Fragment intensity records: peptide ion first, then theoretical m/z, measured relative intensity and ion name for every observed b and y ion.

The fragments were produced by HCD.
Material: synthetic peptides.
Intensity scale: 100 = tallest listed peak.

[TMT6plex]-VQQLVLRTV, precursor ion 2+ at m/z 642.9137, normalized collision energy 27
219.134 = 13 y2
329.239 = 53 b1
375.235 = 10 y3
457.297 = 10 b2
488.319 = 9 y4
533.850 = 100 b7^2
584.374 = 40 b8^2
585.356 = 11 b3
587.388 = 7 y5
698.440 = 16 b4
700.472 = 6 y6
797.508 = 18 b5
828.530 = 7 y7
910.592 = 9 b6
956.589 = 23 y8

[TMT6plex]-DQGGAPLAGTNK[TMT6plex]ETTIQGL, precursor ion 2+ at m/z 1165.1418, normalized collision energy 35
132.102 = 3 y1
317.182 = 6 y3
345.197 = 70 b1
473.256 = 30 b2
530.277 = 19 b3
587.299 = 54 b4
658.336 = 100 b5
755.389 = 12 b6
784.943 = 11 b12^2
836.478 = 3 y14^2
849.465 = 30 b13^2
868.473 = 28 b7
899.989 = 23 b14^2
900.507 = 27 y16^2
929.018 = 18 y17^2
939.510 = 21 b8
950.512 = 34 b15^2
993.047 = 12 y18^2
996.531 = 7 b9
1007.055 = 20 b16^2
1071.084 = 19 b17^2
1097.579 = 4 b10
1099.594 = 5 b18^2
1118.662 = 5 y8
1211.622 = 4 b11
1232.705 = 4 y9
1333.752 = 2 y10
1390.774 = 8 y11
1461.811 = 6 y12
1671.948 = 9 y14

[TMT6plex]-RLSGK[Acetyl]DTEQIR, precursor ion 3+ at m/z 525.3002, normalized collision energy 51
175.119 = 99 y1
193.639 = 19 b1^2
288.203 = 17 y2
386.271 = 10 b1
407.261 = 15 b5^2
416.262 = 37 y3
464.774 = 100 b6^2
515.298 = 15 b7^2
545.304 = 20 y4
579.819 = 10 b8^2
643.409 = 86 b4
646.352 = 38 y5
761.379 = 15 y6
928.541 = 15 b6
1075.538 = 7 y9

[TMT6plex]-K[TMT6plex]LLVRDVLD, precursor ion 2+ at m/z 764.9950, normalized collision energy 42
134.045 = 5 y1
247.129 = 9 y2
456.836 = 23 b4^2
534.887 = 21 b5^2
587.428 = 34 b1
592.400 = 100 b6^2
617.325 = 11 y5
641.934 = 18 b7^2
698.476 = 9 b8^2
700.512 = 18 b2
716.394 = 7 y6
813.596 = 12 b3
829.478 = 5 y7
912.665 = 11 b4
942.562 = 11 y8

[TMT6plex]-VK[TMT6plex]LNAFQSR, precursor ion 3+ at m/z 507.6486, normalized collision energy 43
175.119 = 45 y1
262.151 = 11 y2
329.239 = 21 b1
343.752 = 25 b2^2
390.210 = 9 y3
400.294 = 19 b3^2
457.315 = 100 b4^2
492.834 = 68 b5^2
537.278 = 10 y4
566.368 = 17 b6^2
596.854 = 16 y8^2
608.315 = 15 y5
630.397 = 10 b7^2
673.913 = 11 b8^2
686.497 = 3 b2
722.358 = 17 y6
835.442 = 14 y7
984.661 = 3 b5

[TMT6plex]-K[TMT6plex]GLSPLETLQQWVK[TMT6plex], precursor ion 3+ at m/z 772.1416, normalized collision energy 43
294.218 = 3 b1^2
322.728 = 8 b2^2
376.276 = 100 y1
379.270 = 23 b3^2
422.786 = 56 b4^2
471.313 = 8 b5^2
475.344 = 57 y2
527.855 = 38 b6^2
587.428 = 11 b1
592.376 = 67 b7^2
642.900 = 33 b8^2
644.450 = 7 b2
661.423 = 29 y3
699.442 = 5 b9^2
757.534 = 9 b3
763.471 = 5 b10^2
789.482 = 10 y4
844.566 = 12 b4
917.541 = 5 y5
1030.625 = 2 y6
1054.703 = 3 b6
1131.672 = 1 y7
1183.745 = 5 b7
1284.793 = 2 b8